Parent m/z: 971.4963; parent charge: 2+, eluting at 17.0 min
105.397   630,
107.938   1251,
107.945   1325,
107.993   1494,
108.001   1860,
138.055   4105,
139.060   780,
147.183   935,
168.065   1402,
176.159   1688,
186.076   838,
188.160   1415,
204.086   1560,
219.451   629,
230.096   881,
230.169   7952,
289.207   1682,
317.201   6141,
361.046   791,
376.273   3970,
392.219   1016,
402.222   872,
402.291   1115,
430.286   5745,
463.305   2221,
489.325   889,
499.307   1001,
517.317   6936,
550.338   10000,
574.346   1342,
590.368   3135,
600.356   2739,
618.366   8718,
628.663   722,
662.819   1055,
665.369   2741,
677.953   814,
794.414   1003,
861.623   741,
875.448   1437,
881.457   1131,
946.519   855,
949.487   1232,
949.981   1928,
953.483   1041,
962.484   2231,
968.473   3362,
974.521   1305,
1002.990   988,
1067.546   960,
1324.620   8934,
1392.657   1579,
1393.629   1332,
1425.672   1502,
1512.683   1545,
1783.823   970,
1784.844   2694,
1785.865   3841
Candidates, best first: {"(tmt)-SLSTPC(cam)VSSEDSSK(tmt)": "almost certain"}
Modifications: a TMT 6/10/11-plex tag on the N-terminus, carbamidomethylation on C6 and a TMT 6/10/11-plex tag on K14 | Calculated mass: 1940.9767 Da | Cleavages seen: 12 of 13 | Protein match: HAUS augmin like complex subunit 6 (HAUS6, A0A8V0YWI3) | Protein's organism: Gallus gallus | Observed mass: 1940.978 Da | Order taken from the database: P5-C6
Assigned peaks: {"376.273": "y1", "463.305": "y2", "550.338": "y3", "665.369": "y4", "794.414": "y5", "881.457": "y6", "968.473": "y7", "1067.546": "y8", "1324.620": "y10", "662.819": "y10^2", "1425.672": "y11", "1512.683": "y12", "317.201": "b1", "430.286": "b2", "517.317": "b3", "618.366": "b4", "875.448": "b6", "974.521": "b7", "1392.657": "b11", "499.307": "b3-H2O", "600.356": "b4-H2O", "289.207": "a1", "402.291": "a2", "489.325": "a3", "590.368": "a4", "946.519": "a7", "962.484": "p-H2O^2", "230.169": "intact tag"}

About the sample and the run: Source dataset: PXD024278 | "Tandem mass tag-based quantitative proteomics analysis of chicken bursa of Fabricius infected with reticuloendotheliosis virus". Sample origin: Gallus gallus. Sample details: strain: specific-pathogen-free chicken; material: bursa of Fabricius; fraction: 8. The digest was prepared with trypsin. Instrument used: Q Exactive Plus. Fragmentation used: HCD.